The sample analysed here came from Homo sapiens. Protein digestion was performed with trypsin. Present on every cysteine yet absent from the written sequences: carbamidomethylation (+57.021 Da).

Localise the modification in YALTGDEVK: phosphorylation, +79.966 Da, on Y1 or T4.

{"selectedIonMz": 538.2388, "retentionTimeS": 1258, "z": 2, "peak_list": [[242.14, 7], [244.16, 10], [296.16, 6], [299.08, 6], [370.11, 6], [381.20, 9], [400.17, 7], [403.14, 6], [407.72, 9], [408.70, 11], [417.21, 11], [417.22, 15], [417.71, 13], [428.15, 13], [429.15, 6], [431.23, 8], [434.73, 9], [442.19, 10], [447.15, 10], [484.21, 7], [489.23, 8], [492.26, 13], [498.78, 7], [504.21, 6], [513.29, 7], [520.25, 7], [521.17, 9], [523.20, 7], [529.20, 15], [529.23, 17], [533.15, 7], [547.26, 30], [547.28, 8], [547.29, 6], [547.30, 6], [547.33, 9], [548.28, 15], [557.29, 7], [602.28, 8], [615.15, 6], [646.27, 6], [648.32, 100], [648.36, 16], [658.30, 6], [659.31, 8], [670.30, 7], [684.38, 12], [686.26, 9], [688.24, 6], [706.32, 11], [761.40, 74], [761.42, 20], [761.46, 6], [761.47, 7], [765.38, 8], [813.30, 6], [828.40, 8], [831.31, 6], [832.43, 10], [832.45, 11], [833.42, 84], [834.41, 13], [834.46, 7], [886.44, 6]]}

The modification resides on Y1; written in full, Y(ph)ALTGDEVK. b3 at 428.15, y6 at 648.32 and y7 at 761.40: consistent with Y1, not with T4.

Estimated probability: 99%
Annotated peaks:
mz,ion
648.32,y6
761.40,y7
547.26,y5
529.23,precursor-H2O++
529.20,b4
428.15,b3
832.45,y8
407.72,y8-H2O++
381.20,y7++
400.17,a3
403.14,internal TGDE